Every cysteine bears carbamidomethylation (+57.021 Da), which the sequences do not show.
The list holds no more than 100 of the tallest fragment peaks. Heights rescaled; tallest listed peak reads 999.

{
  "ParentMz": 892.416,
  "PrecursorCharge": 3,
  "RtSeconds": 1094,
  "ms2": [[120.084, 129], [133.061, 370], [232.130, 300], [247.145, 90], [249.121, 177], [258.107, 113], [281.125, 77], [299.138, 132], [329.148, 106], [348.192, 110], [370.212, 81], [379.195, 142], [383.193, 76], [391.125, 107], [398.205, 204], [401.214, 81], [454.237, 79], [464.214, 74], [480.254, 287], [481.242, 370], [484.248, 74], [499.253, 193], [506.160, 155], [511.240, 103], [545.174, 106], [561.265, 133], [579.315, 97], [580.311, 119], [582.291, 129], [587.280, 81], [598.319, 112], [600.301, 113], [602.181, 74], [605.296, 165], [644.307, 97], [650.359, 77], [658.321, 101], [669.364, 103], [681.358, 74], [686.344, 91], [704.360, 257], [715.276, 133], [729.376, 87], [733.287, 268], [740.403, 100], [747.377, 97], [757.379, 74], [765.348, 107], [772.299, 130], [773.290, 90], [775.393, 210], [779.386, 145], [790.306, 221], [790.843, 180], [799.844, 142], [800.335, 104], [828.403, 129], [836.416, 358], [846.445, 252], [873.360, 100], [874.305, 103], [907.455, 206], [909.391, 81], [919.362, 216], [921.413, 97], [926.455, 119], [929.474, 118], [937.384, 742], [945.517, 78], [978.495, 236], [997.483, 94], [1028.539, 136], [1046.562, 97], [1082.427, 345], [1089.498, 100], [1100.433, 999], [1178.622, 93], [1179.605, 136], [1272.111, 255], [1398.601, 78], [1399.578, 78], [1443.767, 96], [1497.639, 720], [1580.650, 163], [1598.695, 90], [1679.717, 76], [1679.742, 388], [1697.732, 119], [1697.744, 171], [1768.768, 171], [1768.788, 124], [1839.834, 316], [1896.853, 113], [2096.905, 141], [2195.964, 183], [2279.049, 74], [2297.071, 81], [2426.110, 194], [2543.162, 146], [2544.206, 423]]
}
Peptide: M(+15.99)GADDGGLGFYPSNVTVAAGEAVTFVN
Est. probability: 99%
Elemental formula: C117H175N29O41S | Theoretical neutral mass: 2674.2221 Da | Explained intensity: 62% | Precursor neutral mass: 2674.226 Da | Specificity: one end was not made by the enzyme
Ions assigned: imm(F) 120.084 | y1 133.061 | y2 232.130 | int FV 247.145 | int AGE 258.107 | int PSN-18 281.125 | int PSN 299.138 | int AAGE 329.148 | int VTF 348.192 | y3 379.195 | b4 391.125 | int PSNV 398.205 | y4 480.254 | int LGFY 481.242 | int PSNVT 499.253 | b5 506.160 | b6-18 545.174 | y5 579.315 | int PSNVTV 598.319 | b7-18 602.181 | y6 650.359 | b8-18 715.276 | b8 733.287 | b9-18 772.299 | y7 779.386 | b9 790.306 | y8 836.416 | y9 907.455 | b10-18 919.362 | b10 937.384 | y10 978.495 | b11-18 1082.427 | b11 1100.433 | y12 1178.622 | b15 1497.639 | b16-18 1580.650 | b16 1598.695 | b17-18 1679.742 | b17 1697.744 | b18 1768.788 | b19 1839.834 | b20 1896.853 | b22 2096.905 | b23 2195.964 | b24-18 2279.049 | b24 2297.071 | b25-18 2426.110 | b26 2543.162

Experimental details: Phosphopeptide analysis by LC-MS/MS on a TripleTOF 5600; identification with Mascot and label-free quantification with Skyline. Experimental condition: organism: Physcomitrella patens. Enzymatic digestion was performed using trypsin. Note that the instrument was TripleTOF 5600.